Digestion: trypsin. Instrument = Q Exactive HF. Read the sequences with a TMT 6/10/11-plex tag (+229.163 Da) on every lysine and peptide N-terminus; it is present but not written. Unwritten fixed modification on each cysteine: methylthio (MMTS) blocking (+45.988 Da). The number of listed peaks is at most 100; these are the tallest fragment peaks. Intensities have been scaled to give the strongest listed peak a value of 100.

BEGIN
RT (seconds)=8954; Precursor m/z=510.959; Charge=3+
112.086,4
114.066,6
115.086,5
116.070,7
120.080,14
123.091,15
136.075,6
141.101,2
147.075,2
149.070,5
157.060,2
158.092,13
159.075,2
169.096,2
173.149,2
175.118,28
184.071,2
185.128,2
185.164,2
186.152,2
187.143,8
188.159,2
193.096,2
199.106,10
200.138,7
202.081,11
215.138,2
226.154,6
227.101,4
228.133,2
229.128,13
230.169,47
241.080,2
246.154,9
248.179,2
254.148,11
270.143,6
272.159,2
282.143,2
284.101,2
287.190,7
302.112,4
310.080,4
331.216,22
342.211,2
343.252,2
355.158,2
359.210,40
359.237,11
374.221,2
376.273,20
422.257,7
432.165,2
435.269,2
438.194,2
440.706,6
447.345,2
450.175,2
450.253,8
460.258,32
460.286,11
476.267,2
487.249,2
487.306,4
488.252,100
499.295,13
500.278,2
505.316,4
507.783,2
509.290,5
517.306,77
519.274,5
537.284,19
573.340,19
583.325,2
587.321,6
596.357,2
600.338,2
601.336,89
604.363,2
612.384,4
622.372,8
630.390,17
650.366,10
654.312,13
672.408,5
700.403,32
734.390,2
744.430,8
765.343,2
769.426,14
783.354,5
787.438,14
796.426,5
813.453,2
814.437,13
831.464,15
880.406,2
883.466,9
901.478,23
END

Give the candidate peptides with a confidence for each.
EELVSNLGTIAR
Confidence: 99%

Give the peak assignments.
175.118 (y1), 246.154 (y2), 359.237 (y3), 460.286 (y4), 517.306 (y5), 630.390 (y6), 744.430 (y7), 831.464 (y8), 359.210 (b1), 488.252 (b2), 601.336 (b3), 700.403 (b4), 787.438 (b5), 901.478 (b6), 158.092 (y1-NH3), 229.128 (y2-NH3), 342.211 (y3-NH3), 499.295 (y5-H2O), 500.278 (y5-NH3), 612.384 (y6-H2O), 813.453 (y8-H2O), 814.437 (y8-NH3), 583.325 (b3-H2O), 769.426 (b5-H2O), 883.466 (b6-H2O), 331.216 (a1), 460.258 (a2), 573.340 (a3), 672.408 (a4), 159.075 (int(GT)), 184.071 (int(SN-H2O)), 185.128 (int(IA)), 187.143 (int(TI-CO)), 200.138 (int(NL-CO)), 202.081 (int(SN)), 215.138 (int(TI)), 228.133 (int(NL)), 254.148 (int(LGT-H2O)), 272.159 (int(LGT)), 112.086 (imm(R-NH3)), 230.169 (intact tag)

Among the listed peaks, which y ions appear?
y1, y2, y3, y4, y5, y6, y7 and y8.

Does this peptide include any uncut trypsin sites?
Zero.

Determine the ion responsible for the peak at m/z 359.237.
m/z 359.237, ion y3, the last 3 residues (IAR), charge 1+.